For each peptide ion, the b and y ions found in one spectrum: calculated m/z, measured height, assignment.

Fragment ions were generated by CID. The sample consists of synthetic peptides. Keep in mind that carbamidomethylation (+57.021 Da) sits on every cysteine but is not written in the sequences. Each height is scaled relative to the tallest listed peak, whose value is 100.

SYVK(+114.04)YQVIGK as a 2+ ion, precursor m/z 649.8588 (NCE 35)
204.134, int 12 [y2]; 251.103, int 15 [b2]; 317.218, int 15 [y3]; 350.171, int 8 [b3]; 416.287, int 13 [y4]; 475.277, int 9 [y7²⁺]
524.811, int 100 [y8²⁺]; 544.345, int 15 [y5]; 592.309, int 18 [b4]; 606.343, int 5 [y9²⁺]; 707.409, int 57 [y6]; 755.372, int 9 [b5]
883.431, int 8 [b6]; 949.547, int 40 [y7]; 982.499, int 17 [b7]; 1048.615, int 13 [y8]; 1095.583, int 34 [b8]; 1152.605, int 5 [b9]

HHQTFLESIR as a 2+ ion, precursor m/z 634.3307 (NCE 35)
275.125, int 23 [b2]; 375.235, int 5 [y3]; 403.184, int 2 [b3]; 497.272, int 2 [y8²⁺]; 504.278, int 5 [y4]; 565.801, int 100 [y9²⁺]
617.362, int 41 [y5]; 651.300, int 2 [b5]; 764.430, int 6 [y6]; 865.478, int 18 [y7]; 893.426, int 4 [b7]; 993.536, int 51 [y8]
1093.542, int 2 [b9]; 1130.595, int 4 [y9]

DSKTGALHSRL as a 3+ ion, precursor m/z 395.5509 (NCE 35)
216.608, int 7 [b4²⁺]; 256.651, int 30 [y4²⁺]; 313.193, int 17 [y5²⁺]; 348.711, int 7 [y6²⁺]; 375.235, int 50 [y3]; 377.222, int 20 [y7²⁺]
405.709, int 10 [b8²⁺]; 427.746, int 100 [y8²⁺]; 491.793, int 27 [y9²⁺]; 512.294, int 33 [y4]; 527.275, int 7 [b10²⁺]; 535.309, int 10 [y10²⁺]
560.267, int 10 [b6]; 673.352, int 7 [b7]

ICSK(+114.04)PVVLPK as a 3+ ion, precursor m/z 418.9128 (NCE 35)
147.113, int 3 [y1]; 228.663, int 3 [y4²⁺]; 244.166, int 12 [y2]; 274.122, int 17 [b2]; 302.150, int 42 [b4²⁺]; 326.723, int 100 [y6²⁺]
350.676, int 10 [b5²⁺]; 357.250, int 22 [y3]; 361.154, int 7 [b3]; 400.210, int 74 [b6²⁺]; 447.792, int 5 [y7²⁺]; 449.744, int 22 [b7²⁺]
456.318, int 47 [y4]; 491.308, int 32 [y8²⁺]; 506.286, int 11 [b8²⁺]; 554.813, int 2 [b9²⁺]; 555.386, int 11 [y5]; 571.324, int 29 [y9²⁺]
603.292, int 27 [b4]; 652.439, int 50 [y6]; 799.413, int 1 [b6]

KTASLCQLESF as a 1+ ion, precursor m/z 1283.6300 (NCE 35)
501.303, int 6 [b5]; 623.304, int 2 [y5]; 661.334, int 11 [b6]; 783.334, int 6 [y6]; 789.392, int 16 [b7]; 896.418, int 2 [y7]
902.476, int 49 [b8]; 983.450, int 3 [y8]; 1031.519, int 100 [b9]; 1054.487, int 4 [y9]; 1118.551, int 70 [b10]; 1155.535, int 5 [y10]

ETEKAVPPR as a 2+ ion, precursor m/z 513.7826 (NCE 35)
175.119, int 4 [y1]; 231.098, int 1 [b2]; 272.172, int 3 [y2]; 334.216, int 14 [y6²⁺]; 369.224, int 100 [y3]; 398.737, int 2 [y7²⁺]
449.261, int 13 [y8²⁺]; 468.293, int 28 [y4]; 488.235, int 6 [b4]; 539.330, int 45 [y5]; 559.272, int 9 [b5]; 658.341, int 30 [b6]
667.425, int 16 [y6]; 796.468, int 5 [y7]

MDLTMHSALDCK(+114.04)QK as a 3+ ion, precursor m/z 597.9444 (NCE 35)
247.075, int 15 [b2]; 275.171, int 2 [y2]; 339.174, int 5 [y4²⁺]; 360.159, int 5 [b3]; 396.687, int 7 [y5²⁺]; 408.673, int 1 [b7²⁺]
444.191, int 5 [b8²⁺]; 453.229, int 8 [y6²⁺]; 461.206, int 2 [b4]; 488.748, int 1 [y7²⁺]; 500.733, int 5 [b9²⁺]; 517.309, int 6 [y3]
532.264, int 7 [y8²⁺]; 558.247, int 8 [b10²⁺]; 592.247, int 7 [b5]; 638.262, int 2 [b11²⁺]; 666.313, int 16 [y10²⁺]; 677.340, int 11 [y4]
716.837, int 47 [y11²⁺]; 729.306, int 3 [b6]; 759.331, int 5 [b12²⁺]; 773.379, int 100 [y12²⁺]; 792.367, int 14 [y5]; 816.338, int 2 [b7]
823.360, int 10 [b13²⁺]; 830.893, int 61 [y13²⁺]; 887.375, int 5 [b8]; 905.451, int 5 [y6]; 976.488, int 1 [y7]; 1000.459, int 4 [b9]
1063.520, int 2 [y8]; 1115.486, int 2 [b10]

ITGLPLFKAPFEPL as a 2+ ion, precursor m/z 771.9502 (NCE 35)
229.155, int 8 [y2]; 272.160, int 5 [b3]; 358.197, int 4 [y3]; 385.245, int 13 [b4]; 482.297, int 2 [b5]; 579.832, int 21 [y10²⁺]
595.381, int 3 [b6]; 602.318, int 10 [y5]; 636.374, int 2 [y11²⁺]; 657.876, int 5 [b12²⁺]; 664.884, int 1 [y12²⁺]; 673.356, int 9 [y6]
706.403, int 4 [b13²⁺]; 715.408, int 2 [y13²⁺]; 742.450, int 8 [b7]; 801.451, int 10 [y7]; 870.545, int 6 [b8]; 941.582, int 13 [b9]
948.519, int 9 [y8]; 1061.603, int 2 [y9]; 1158.656, int 100 [y10]; 1185.703, int 4 [b11]; 1314.746, int 44 [b12]; 1328.761, int 2 [y12]

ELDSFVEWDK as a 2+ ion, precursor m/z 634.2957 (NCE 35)
243.134, int 4 [b2]; 262.140, int 12 [y2]; 358.161, int 1 [b3]; 412.203, int 1 [y6²⁺]; 445.193, int 2 [b4]; 448.219, int 39 [y3]
455.719, int 2 [y7²⁺]; 513.232, int 8 [y8²⁺]; 569.774, int 2 [y9²⁺]; 577.262, int 100 [y4]; 592.261, int 6 [b5]; 676.330, int 74 [y5]
691.330, int 7 [b6]; 820.372, int 7 [b7]; 823.398, int 29 [y6]; 910.430, int 19 [y7]; 1006.452, int 3 [b8]; 1025.457, int 27 [y8]
1121.479, int 3 [b9]

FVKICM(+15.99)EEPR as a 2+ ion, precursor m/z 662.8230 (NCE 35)
247.144, int 3 [b2]; 272.172, int 27 [y2]; 375.239, int 5 [b3]; 401.214, int 6 [y3]; 419.165, int 3 [y6²⁺]; 462.720, int 1 [b7²⁺]
488.323, int 27 [b4]; 527.241, int 3 [b8²⁺]; 530.257, int 9 [y4]; 539.755, int 100 [y8²⁺]; 575.767, int 5 [b9²⁺]; 589.289, int 10 [y9²⁺]
648.354, int 14 [b5]; 677.292, int 4 [y5]; 795.389, int 4 [b6]; 837.323, int 45 [y6]; 924.432, int 5 [b7]; 950.407, int 45 [y7]
1053.474, int 27 [b8]; 1078.502, int 17 [y8]; 1150.527, int 4 [b9]; 1177.570, int 3 [y9]

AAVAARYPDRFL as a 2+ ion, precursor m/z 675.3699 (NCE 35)
242.150, int 5 [b3]; 279.170, int 2 [y2]; 313.187, int 4 [b4]; 384.224, int 2 [b5]; 435.271, int 68 [y3]; 483.761, int 2 [y7²⁺]
536.288, int 54 [b10²⁺]; 540.325, int 16 [b6]; 550.298, int 2 [y4]; 554.799, int 4 [y9²⁺]; 604.333, int 2 [y10²⁺]; 609.823, int 18 [b11²⁺]
647.351, int 21 [y5]; 703.389, int 9 [b7]; 810.414, int 25 [y6]; 915.468, int 100 [b9]